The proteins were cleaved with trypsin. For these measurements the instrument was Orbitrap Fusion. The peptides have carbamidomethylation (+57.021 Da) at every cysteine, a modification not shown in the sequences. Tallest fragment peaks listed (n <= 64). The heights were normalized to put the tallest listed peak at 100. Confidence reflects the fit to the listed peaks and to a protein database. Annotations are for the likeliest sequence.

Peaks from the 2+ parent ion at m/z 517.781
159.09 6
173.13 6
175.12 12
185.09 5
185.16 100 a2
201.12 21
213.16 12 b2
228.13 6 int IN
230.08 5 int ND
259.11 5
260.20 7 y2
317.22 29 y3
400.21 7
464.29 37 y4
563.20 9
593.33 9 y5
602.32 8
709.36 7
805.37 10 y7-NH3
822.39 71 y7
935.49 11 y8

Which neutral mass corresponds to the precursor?
1033.547 Da, i.e. (m/z − 1.00728) × 2.

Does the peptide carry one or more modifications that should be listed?
None.

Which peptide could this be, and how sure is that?
1) VINDEFGIK | 99%

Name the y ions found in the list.
y2, y3, y4, y5, y7 and y8.